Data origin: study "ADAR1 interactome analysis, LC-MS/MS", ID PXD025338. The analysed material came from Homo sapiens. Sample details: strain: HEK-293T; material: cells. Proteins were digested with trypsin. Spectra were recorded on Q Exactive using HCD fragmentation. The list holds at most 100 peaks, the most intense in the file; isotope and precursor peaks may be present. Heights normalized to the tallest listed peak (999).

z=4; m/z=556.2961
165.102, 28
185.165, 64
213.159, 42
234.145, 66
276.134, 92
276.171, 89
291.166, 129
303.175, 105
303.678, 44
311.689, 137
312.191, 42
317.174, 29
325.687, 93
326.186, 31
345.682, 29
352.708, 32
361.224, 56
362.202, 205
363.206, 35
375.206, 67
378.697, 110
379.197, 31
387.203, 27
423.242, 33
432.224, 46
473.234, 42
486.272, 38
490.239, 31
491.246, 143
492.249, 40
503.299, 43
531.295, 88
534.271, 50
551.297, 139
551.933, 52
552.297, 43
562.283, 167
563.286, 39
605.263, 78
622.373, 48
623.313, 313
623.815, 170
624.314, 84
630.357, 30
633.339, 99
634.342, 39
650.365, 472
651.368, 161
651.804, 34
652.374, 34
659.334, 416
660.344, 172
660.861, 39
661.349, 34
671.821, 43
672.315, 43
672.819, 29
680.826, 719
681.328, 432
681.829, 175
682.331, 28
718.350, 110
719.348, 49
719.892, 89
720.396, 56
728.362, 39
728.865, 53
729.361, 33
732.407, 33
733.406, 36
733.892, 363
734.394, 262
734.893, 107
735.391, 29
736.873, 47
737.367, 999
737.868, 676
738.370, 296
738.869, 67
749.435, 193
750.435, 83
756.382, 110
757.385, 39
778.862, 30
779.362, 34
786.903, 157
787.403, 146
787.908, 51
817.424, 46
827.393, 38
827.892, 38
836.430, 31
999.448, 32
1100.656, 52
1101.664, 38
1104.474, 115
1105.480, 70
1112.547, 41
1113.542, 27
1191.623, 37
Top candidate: FKFQVVIN[+0.9840]GREFPPAEAGSK - high, 99%
Modifications: deamidation on N8
Theoretical neutral mass: 2221.1532 Da
Precursor error: +1.0 ppm
Intensity explained: 82%
Bonds covered: 14 of 19
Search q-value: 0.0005
Species: Homo sapiens
Neutral mass: 2221.155 Da
Residues whose order the peaks leave open: F1-K2, G9-F12, S19-K20
Fragment ions:
234.15  y2
291.17  y3
362.20  y4
491.25  y5
562.28  y6
659.33  y7
756.38  y8
378.70  y8++
623.31  y12++
680.83  y13++
737.37  y14++
786.90  y15++
836.43  y16++
276.17  b2
423.24  b3
551.30  b4
650.37  b5
325.69  b5++
749.44  b6
733.89  b12++
473.23  y5-H2O
671.82  y13-H2O++
672.32  y13-NH3++
728.36  y14-H2O++
534.27  b4-NH3
633.34  b5-NH3
317.17  b5-NH3++
732.41  b6-NH3
622.37  a5
185.17  internal VI-CO
213.16  internal VI
276.13  internal FQ
490.24  internal GREF
503.30  internal KFQV
326.19  b5++ 13C
363.21  y4 13C
379.20  y8++ 13C
492.25  y5 13C
552.30  b4 13C
563.29  y6 13C
623.82  y12++ 13C
624.31  y12++ 13C2
634.34  b5-NH3 13C
651.37  b5 13C
652.37  b5 13C2
660.34  y7 13C
661.35  y7 13C2
672.82  y13-NH3++ 13C
681.33  y13++ 13C
681.83  y13++ 13C2
682.33  y13++ 13C3
728.87  y14-H2O++ 13C
729.36  y14-H2O++ 13C2
734.39  b12++ 13C
734.89  b12++ 13C2
735.39  b12++ 13C3
737.87  y14++ 13C
738.37  y14++ 13C2
738.87  y14++ 13C3
750.44  b6 13C
757.39  y8 13C
787.40  y15++ 13C
787.91  y15++ 13C2